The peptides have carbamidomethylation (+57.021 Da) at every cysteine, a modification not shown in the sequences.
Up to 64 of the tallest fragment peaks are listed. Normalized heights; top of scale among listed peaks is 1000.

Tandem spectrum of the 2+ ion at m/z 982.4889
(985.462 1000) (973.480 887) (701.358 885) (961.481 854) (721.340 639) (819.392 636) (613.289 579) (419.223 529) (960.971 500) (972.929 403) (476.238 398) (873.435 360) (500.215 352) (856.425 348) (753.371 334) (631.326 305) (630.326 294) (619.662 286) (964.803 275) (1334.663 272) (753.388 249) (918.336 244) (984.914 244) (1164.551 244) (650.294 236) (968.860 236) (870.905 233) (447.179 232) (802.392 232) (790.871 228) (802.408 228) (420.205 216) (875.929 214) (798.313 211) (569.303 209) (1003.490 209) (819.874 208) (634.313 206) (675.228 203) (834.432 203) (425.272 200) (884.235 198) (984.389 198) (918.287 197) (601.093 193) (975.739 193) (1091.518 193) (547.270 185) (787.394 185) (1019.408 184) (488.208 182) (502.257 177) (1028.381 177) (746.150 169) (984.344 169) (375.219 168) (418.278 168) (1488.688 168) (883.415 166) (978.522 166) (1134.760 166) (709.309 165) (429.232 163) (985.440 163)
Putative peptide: MDVLK[Carbamyl]ATAEQISSQTGNK 0.40
Neutral mass: 1962.963 Da
Fragment annotation: 419.223 is y4; 634.313 is y6; 721.340 is y7; 834.432 is y8; 1091.518 is y10; 1334.663 is y13; 753.388 is y14++; 630.326 is b5; 701.358 is b6; 802.408 is b7; 873.435 is b8; 856.425 is b8-NH3; 985.462 is b9-NH3; 973.480 is prec-H2O++

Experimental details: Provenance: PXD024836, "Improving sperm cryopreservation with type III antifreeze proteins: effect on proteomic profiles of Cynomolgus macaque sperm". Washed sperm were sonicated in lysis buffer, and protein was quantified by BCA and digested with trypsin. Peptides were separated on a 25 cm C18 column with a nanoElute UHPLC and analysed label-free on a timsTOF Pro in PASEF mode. Conditions of this sample: organism: Macaca fascicularis; material: sperm. Proteolysis: trypsin. The peptides were measured on timsTOF Pro.